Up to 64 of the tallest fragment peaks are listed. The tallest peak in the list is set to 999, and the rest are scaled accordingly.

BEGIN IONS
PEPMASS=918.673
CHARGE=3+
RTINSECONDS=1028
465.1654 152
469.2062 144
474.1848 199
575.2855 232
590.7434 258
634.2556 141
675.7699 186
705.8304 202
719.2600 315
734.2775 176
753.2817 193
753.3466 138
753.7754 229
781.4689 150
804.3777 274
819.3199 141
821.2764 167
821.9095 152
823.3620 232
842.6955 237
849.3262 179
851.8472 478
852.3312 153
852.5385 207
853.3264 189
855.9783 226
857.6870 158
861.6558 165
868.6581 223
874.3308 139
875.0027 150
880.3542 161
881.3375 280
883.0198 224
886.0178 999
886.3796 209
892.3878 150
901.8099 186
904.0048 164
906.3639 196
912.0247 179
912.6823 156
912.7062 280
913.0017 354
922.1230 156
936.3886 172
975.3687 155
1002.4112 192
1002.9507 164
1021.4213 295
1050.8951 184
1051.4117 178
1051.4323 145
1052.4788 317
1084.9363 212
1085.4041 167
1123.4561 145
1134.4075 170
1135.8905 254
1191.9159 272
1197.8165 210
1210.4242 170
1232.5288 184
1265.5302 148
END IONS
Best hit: NGSLDS[Phospho]PGKQDT[Phospho]EEDEEEDEKDK (moderate, 80%)
Measured neutral mass: 2752.997 Da
Fragment ions: 886.0178 prec-H3PO4^3+, 913.0017 prec-NH3^3+, 1021.4213 y8, 1191.9159 y19^2+, 1050.8951 y17^2+, 936.3886 b9, 1134.4075 y18^2+, 1085.4041 y18-H3PO4^2+, 861.6558 y21^3+, 912.6823 prec-H2O^3+, 892.3878 y7, 469.2062 b5-H2O

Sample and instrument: Origin (species): Homo sapiens. Digestion enzyme: trypsin. Instrument | autoflex.